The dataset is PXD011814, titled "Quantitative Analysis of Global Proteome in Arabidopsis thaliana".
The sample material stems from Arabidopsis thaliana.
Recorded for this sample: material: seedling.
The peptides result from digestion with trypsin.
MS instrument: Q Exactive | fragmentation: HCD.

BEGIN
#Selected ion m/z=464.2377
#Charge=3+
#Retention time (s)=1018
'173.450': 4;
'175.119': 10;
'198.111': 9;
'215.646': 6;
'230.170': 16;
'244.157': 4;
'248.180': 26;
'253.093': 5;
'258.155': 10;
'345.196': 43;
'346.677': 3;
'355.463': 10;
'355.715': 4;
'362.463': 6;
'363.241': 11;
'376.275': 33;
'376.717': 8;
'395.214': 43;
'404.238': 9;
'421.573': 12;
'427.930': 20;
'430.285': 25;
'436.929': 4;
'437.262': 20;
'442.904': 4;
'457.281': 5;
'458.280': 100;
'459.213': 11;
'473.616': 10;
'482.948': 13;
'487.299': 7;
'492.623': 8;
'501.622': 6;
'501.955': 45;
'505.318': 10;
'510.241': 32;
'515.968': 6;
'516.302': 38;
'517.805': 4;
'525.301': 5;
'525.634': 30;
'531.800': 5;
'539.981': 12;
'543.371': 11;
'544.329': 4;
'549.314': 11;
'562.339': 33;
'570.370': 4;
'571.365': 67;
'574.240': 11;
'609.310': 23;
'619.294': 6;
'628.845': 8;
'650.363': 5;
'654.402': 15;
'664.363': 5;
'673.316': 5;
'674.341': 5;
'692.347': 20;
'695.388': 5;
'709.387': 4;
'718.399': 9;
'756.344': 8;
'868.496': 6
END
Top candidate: [TMT6plex]-DIIM[Oxidation]VDHM[Oxidation]R
Confidence: almost certain
Other candidates: none found
PTMs: a TMT 6/10/11-plex tag on the N-terminus, oxidation on M4 and oxidation on M8; Calculated mass: 1389.6947 Da; Bonds covered: 7 of 8
Interpreted peaks:
ion	m/z
y1	175.119
whole tag	230.170
y2-CH4SO	258.155
b1	345.196
y3-CH4SO	395.214
a2	430.285
precursor-CH4SO+++	442.904
b2	458.280
y3	459.213
y4-CH4SO	510.241
a3	543.371
b3	571.365
y4	574.240
y5-CH4SO	609.310
b4-CH4SO	654.402
b4	718.399
y6-CH4SO	756.344
b6-CH4SO	868.496